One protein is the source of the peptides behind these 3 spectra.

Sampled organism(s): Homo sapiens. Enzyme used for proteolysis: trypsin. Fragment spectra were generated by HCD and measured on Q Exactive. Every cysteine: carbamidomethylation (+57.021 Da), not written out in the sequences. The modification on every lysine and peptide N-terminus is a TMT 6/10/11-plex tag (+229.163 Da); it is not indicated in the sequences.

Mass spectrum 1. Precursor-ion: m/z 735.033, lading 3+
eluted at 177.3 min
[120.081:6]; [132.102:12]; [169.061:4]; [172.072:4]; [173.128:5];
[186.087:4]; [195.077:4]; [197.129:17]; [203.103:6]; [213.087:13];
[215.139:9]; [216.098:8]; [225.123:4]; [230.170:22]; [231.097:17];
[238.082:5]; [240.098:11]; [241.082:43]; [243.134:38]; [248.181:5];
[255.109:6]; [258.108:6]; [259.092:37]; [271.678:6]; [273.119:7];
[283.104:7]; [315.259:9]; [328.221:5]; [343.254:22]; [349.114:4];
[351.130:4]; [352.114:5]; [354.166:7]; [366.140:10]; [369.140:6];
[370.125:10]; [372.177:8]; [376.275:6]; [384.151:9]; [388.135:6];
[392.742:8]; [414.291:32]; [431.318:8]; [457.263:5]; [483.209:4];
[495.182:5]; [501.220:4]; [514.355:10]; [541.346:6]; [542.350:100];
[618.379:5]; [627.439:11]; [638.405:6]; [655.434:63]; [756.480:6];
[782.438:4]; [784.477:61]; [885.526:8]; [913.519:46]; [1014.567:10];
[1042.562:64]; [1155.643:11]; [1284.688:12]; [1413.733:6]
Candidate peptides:
* IAQLEEELEEEQGNTEL [very strong, 99%]
Assignments:
132.10  y1
172.07  int GN
186.09  int QG
203.10  int TE-CO
213.09  int TE-H2O
216.10  int NT
230.17  cleaved tag
231.10  int TE
240.10  int EQ-H2O
241.08  int EE-H2O
243.13  y2-H2O
255.11  int GNT-H2O
258.11  int EQ
259.09  int EE
273.12  int GNT
315.26  a1
343.25  b1
354.17  int LEE-H2O
370.13  int EEE-H2O
372.18  int LEE
388.14  int EEE
414.29  b2
501.22  int LEEE
514.36  a3
542.35  b3
627.44  a4
638.41  b4-NH3
655.43  b4
756.48  a5
784.48  b5
885.53  a6
913.52  b6
1014.57  a7
1042.56  b7
1155.64  b8
1284.69  b9
1413.73  b10

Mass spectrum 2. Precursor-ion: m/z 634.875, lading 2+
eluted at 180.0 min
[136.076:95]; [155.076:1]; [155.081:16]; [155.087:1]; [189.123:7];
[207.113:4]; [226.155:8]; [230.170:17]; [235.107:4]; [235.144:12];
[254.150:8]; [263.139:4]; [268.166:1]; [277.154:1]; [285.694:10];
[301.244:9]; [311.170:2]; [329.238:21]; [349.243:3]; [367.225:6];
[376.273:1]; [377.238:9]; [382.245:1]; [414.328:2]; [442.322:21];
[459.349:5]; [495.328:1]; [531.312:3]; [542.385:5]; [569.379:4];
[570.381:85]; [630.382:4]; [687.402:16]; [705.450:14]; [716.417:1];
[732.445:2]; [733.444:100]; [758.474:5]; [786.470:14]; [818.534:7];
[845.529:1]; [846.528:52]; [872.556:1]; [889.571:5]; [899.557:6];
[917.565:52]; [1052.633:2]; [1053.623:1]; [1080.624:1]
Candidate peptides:
* VIQYLAYVA [very strong, 99%]
Assignments:
136.08  immonium Y
189.12  y2
207.11  int AY-CO
230.17  cleaved tag
235.11  int AY
235.14  int YV-CO
263.14  int YV
277.15  int YL
301.24  a1
329.24  b1
414.33  a2
442.32  b2
542.39  a3
570.38  b3
705.45  a4
716.42  b4-NH3
733.44  b4
818.53  a5
846.53  b5
889.57  a6
899.56  b6-H2O
917.57  b6
1052.63  a7
1080.62  b7

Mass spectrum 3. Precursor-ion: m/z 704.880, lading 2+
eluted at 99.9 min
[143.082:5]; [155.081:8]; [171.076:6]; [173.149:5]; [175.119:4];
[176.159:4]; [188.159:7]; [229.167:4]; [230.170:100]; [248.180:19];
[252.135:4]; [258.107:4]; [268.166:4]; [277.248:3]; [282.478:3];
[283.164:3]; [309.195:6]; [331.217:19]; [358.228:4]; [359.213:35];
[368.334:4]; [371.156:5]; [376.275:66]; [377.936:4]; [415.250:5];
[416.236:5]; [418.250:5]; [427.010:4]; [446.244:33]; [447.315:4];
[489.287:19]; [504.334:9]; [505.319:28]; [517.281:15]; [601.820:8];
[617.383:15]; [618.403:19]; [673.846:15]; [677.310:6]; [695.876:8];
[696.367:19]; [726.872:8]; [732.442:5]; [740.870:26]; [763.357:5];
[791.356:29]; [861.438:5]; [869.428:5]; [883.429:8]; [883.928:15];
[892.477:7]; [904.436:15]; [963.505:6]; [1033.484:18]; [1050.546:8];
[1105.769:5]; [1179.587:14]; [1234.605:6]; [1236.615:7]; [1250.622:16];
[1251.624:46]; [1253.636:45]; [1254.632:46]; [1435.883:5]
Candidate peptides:
* Q[Deamidated]SACNLEK [very strong, 99%]
Assignments:
230.17  cleaved tag
331.22  a1
359.21  b1
376.28  y1
418.25  a2
446.24  b2
489.29  a3
505.32  y2
517.28  b3
618.40  y3
677.31  b4
695.88  precursor-H2O^2+
696.37  precursor-NH3^2+
732.44  y4
763.36  a5
791.36  b5
892.48  y5
904.44  b6
963.51  y6
1033.48  b7
1050.55  y7

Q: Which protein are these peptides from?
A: Myosin-9 (MYH9, P35579).